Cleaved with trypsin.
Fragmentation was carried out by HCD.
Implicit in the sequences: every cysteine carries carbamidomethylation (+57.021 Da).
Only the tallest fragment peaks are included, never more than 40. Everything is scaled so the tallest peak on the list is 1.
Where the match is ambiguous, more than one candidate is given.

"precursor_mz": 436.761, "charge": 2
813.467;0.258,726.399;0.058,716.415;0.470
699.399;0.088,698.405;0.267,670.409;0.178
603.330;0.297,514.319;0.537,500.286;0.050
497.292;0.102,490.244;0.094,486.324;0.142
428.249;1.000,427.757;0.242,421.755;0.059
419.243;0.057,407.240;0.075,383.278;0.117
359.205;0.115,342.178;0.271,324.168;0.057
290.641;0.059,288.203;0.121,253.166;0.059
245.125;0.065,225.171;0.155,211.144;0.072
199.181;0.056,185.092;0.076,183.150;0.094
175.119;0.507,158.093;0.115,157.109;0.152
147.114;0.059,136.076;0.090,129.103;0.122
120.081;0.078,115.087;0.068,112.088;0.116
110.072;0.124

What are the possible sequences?
RLLMPSR
How sure: almost certain, 99%
Not ruled out: none

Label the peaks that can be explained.
112.088 -> Imm-R-NH3 | 157.109 -> y1-H2O | 158.093 -> y1-NH3 | 175.119 -> y1 | 185.092 -> internal PS | 245.125 -> y2-NH3 | 253.166 -> b2-NH3 | 342.178 -> y3-NH3 | 359.205 -> y3 | 383.278 -> b3 | 427.757 -> prec-H2O 2+ | 428.249 -> prec-NH3 2+ | 486.324 -> a4 | 490.244 -> y4 | 497.292 -> b4-NH3 | 514.319 -> b4 | 603.330 -> y5 | 670.409 -> a6 | 698.405 -> b6 | 716.415 -> y6

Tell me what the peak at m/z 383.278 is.
Assignment for m/z 383.278: b3, i.e. the first 3 residues (RLL), charge 1+.

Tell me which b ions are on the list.
b3, b4 and b6.

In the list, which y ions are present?
y1, y3, y4, y5 and y6.